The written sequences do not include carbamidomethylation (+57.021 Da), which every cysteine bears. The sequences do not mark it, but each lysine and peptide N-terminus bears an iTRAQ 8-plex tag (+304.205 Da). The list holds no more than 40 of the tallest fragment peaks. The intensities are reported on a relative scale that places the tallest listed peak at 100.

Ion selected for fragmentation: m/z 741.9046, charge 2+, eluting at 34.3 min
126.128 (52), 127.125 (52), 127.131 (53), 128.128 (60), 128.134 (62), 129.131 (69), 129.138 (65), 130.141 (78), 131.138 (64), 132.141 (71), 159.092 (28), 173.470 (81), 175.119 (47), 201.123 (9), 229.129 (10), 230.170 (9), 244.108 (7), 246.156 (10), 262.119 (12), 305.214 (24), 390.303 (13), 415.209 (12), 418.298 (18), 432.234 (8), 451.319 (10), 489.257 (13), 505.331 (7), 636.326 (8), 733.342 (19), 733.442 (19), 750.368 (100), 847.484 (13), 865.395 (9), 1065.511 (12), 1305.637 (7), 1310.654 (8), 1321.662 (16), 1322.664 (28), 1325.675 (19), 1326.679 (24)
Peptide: LSLDNFGWAR (confidence 99%)
Cleavages seen: 9 of 9
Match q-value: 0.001
Residues whose order the peaks leave open: none
Fragment ions:
- 750.368: y6
- 175.119: y1
- 159.092: imm W
- 305.214: cleaved tag
- 733.342: y6-NH3
- 733.442: b4
- 418.298: b1
- 390.303: a1
- 489.257: y4
- 847.484: b5
- 1065.511: y9
- 415.209: y3-NH3
- 229.129: y2-NH3
- 246.156: y2
- 865.395: y7
- 636.326: y5
- 432.234: y3
- 505.331: b2

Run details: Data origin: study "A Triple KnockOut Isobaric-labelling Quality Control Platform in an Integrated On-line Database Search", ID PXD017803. Organism(s): Saccharomyces cerevisiae. The digesting enzyme was trypsin. Ions fragmented via HCD.